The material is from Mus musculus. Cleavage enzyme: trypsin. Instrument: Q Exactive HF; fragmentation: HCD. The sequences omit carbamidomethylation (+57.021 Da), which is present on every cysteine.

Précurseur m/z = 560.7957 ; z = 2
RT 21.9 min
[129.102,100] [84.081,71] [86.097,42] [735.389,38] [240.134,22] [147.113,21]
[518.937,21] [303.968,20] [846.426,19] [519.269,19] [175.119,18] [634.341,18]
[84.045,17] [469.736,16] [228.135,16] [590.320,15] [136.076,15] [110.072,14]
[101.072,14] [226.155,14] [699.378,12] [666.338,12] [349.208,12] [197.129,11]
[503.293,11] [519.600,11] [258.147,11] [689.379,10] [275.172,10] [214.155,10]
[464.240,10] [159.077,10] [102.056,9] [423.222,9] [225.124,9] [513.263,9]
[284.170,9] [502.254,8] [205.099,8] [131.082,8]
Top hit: GTVQTGLDTTK (0.99)
Elemental formula: C46H81N13O19 | Error: -0.3 ppm | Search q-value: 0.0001 | Source protein: Perilipin-4 (Plin4, O88492) | Location: 180-190 | Organism: Mus musculus | Measured neutral mass: 1119.577 Da
Marked peaks: Imm-Q-NH3 = 84.05, Imm-K-NH3 = 84.08, Imm-L/I = 86.10, Imm-Q = 101.07, y(1)-H2O+ = 129.10, a(2)+ = 131.08, y(1)+ = 147.11, b(2)+ = 159.08, b(3)-H2O+ = 240.13, b(3)+ = 258.15, y(3)+ = 349.21, y(8)-H2O++ = 423.22, y(4)+ = 464.24, y(6)+ = 634.34, y(7)+ = 735.39, y(8)-NH3+ = 846.43